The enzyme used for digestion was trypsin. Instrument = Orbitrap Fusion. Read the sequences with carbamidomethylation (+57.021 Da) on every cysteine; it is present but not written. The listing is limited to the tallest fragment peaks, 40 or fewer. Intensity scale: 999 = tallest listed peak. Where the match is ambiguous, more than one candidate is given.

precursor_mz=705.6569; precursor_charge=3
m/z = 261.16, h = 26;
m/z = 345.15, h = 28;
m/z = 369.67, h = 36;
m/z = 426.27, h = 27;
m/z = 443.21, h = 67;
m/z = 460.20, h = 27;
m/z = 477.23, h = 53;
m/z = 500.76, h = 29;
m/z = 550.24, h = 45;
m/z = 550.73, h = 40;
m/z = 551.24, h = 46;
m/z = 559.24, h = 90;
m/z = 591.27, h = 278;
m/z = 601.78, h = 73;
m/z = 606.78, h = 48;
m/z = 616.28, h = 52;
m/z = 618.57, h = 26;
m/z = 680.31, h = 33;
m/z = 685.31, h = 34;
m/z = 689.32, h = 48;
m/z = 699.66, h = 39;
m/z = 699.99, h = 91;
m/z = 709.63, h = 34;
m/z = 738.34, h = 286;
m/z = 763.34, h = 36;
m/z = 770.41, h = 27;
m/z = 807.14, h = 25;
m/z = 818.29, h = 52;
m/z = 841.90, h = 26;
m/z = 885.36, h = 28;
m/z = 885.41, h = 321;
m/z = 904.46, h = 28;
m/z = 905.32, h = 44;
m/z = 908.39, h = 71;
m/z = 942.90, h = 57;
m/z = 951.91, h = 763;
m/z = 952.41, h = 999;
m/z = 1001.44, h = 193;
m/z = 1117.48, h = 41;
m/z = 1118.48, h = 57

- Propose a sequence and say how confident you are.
  #1 IVSYEHEGDSIFFNTDNK, secure

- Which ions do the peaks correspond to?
  y2 (261.16) | y4 (477.23) | y5 (591.27) | y6 (738.34) | y6²⁺ (369.67) | y7 (885.41) | y7²⁺ (443.21) | y15²⁺ (908.39) | y16²⁺ (951.91) | y17²⁺ (1001.44) | b10 (1117.48) | b10²⁺ (559.24) | b12²⁺ (689.32) | y4-NH3 (460.20) | y16-H2O²⁺ (942.90) | b10-H2O²⁺ (550.24) | b11-H2O²⁺ (606.78) | b12-H2O²⁺ (680.31) | parent-H2O³⁺ (699.66) | parent-NH3³⁺ (699.99) | y16²⁺ isotope (952.41) | b10 isotope (1118.48)

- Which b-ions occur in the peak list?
  b10 and b12.

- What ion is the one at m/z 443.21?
  The signal at m/z 443.21 is annotated y7²⁺: the last 7 residues (FFNTDNK), charge 2+.

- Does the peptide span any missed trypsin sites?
  Zero.

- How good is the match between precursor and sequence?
  The theoretical value, m/z 705.6604, yields a relative error of -4.9 ppm.